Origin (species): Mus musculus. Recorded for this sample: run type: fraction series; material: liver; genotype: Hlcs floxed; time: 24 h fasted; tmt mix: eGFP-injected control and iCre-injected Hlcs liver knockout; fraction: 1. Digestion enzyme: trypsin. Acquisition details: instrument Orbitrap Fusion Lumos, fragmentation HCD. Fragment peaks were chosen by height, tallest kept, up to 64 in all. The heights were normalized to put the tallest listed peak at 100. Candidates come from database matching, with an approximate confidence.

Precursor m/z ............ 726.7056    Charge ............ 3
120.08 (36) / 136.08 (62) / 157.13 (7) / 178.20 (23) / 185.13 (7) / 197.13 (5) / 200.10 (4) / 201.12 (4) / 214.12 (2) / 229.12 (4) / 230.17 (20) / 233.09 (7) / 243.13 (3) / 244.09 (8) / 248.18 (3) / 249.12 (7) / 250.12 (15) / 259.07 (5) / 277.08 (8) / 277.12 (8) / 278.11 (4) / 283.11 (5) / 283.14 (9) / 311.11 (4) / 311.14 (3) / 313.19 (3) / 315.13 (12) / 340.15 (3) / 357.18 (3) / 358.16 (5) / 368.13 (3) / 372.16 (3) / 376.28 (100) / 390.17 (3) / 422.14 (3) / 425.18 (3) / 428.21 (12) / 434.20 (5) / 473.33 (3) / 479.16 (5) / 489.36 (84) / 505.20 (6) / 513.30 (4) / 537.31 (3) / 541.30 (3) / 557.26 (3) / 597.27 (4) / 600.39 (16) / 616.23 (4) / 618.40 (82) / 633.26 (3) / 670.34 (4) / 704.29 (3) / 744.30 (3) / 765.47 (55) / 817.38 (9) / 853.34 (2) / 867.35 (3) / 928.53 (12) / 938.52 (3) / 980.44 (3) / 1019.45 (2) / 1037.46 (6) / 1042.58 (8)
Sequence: IAQDLEM[Oxidation]YGVNYFEIK[TMT6plex]
Conf.: very high
Molecular formula: C97[13C]4H153N20[15N]O30S
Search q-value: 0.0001
Protein match: Radixin (Rdx, P26043)
Organism: Mus musculus
Precursor neutral mass: 2177.095 Da
Explained peaks:
ion	m/z
imm. F	120.08
imm. Y	136.08
a2	157.13
b2	185.13
int. AQ	200.10
int. DL-CO	201.12
int. VN	214.12
int. DL	229.12
whole tag	230.17
int. LE	243.13
int. QD	244.09
int. FE-CO	249.12
int. NY-CO	250.12
int. EM[Oxidation]-H2O	259.07
int. EM[Oxidation]	277.08
int. FE	277.12
int. NY	278.11
int. M[Oxidation]Y-CO	283.11
int. YF-CO	283.14
int. M[Oxidation]Y	311.11
int. YF	311.14
b3	313.19
int. AQD	315.13
int. DLE-H2O	340.15
int. QDL	357.18
int. DLE	358.16
int. M[Oxidation]YG	368.13
int. LEM[Oxidation]-H2O	372.16
y1	376.28
int. LEM[Oxidation]	390.17
int. NYF	425.18
b4	428.21
int. YGVN	434.20
y2	489.36
int. DLEM[Oxidation]	505.20
a5	513.30
b5	541.30
y3-H2O	600.39
y3	618.40
b6	670.34
y4	765.47
b7	817.38
y5	928.53
b8	980.44
b9-H2O	1019.45
b9	1037.46
y6	1042.58